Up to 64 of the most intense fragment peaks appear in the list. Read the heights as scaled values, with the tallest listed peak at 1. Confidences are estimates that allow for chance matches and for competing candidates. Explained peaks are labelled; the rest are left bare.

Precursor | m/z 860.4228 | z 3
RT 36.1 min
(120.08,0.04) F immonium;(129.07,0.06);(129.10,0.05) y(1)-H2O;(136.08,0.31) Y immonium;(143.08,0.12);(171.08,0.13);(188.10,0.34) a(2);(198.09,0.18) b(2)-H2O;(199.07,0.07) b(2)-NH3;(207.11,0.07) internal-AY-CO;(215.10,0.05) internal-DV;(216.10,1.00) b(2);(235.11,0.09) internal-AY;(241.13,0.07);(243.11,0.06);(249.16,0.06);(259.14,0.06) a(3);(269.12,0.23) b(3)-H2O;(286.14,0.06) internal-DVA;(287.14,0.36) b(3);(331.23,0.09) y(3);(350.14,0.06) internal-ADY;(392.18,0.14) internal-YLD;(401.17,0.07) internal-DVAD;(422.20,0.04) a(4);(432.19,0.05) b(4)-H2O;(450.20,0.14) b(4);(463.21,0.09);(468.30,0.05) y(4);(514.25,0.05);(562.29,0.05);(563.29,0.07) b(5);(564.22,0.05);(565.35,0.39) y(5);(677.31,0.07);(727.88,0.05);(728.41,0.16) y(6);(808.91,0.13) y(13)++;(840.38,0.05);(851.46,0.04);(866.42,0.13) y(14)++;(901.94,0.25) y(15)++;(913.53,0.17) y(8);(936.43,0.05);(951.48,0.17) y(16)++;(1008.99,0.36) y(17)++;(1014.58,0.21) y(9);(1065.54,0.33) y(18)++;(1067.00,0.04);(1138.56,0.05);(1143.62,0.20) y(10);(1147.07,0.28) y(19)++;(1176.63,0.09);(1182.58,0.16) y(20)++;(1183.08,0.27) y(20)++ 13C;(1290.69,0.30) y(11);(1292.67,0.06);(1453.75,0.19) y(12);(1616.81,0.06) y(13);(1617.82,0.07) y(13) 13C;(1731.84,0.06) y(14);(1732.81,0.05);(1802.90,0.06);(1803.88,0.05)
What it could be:
1. NTAYLDVADYYFETGKYPHALK 99%
Formula: C121H171N27O36; Calculated monoisotopic mass: 2578.2380 Da; Protein match: Tetratricopeptide TPR_1 repeat-containing protein (Celly_2286, F0RGB5); Protein's organism: Cellulophaga lytica; Observed mass: 2578.247 Da; Order taken from the database: N1-T2, G15-K16, A20-K22

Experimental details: Species in the dataset: Cellulophaga lytica and Pseudosulfitobacter pseudonitzschiae. Sample conditions: material: cells from agar colonies; medium: RMAR agar (1.2% agar). Digest: trypsin. Instrument: Orbitrap Exploris 480; fragmentation: HCD.